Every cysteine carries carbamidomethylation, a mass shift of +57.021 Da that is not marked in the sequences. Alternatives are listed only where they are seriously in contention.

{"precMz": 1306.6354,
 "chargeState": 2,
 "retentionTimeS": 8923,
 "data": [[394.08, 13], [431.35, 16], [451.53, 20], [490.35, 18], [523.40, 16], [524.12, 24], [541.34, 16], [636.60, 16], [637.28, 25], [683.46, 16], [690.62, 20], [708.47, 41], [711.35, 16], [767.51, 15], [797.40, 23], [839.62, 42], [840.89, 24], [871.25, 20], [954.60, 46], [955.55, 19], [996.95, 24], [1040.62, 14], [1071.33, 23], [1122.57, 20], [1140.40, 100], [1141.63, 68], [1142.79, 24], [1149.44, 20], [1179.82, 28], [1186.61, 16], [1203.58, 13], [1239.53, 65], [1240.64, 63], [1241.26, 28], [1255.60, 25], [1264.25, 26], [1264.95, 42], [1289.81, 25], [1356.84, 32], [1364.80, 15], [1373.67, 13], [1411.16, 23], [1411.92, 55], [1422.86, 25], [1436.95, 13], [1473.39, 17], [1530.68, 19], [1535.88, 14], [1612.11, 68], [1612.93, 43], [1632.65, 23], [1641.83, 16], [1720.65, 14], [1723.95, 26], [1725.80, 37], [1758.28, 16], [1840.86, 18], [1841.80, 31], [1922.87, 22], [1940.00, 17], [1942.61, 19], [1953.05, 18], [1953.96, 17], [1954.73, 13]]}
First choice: TTLAGDTLDNSNGIVWDMAWLYR
Estimated probability: 90%
Runners-up: none
Elemental formula: C116H174N30O37S
Calculated monoisotopic mass: 2611.2377 Da
Mass error: +7.1 ppm
Explained intensity: 34%
Cleavages seen: 10 of 22
Protein match: MltA-interacting protein (mipA, P0A908)
Species: Escherichia coli
Ion assignments: 1140.40 y8; 1239.53 y9; 1240.64 y9 M+1; 954.60 y7; 839.62 y6; 708.47 y5; 637.28 y4; 1149.44 y20++; 1122.57 y8-H2O; 451.53 y3; 955.55 y7 M+1; 1953.05 y16; 1953.96 y16 M+1; 1641.83 b16-NH3; 1186.61 b12-NH3; 541.34 b6-H2O; 1203.58 b12; 1373.67 b14

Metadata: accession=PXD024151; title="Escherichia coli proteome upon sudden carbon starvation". Sample source (organism): Escherichia coli. The sample: material: cells. Enzymatic digestion was performed using trypsin. Note that the data were acquired on LTQ Orbitrap Elite with CID fragmentation. Low-resolution MS/MS; allow 0.5 m/z on fragment masses.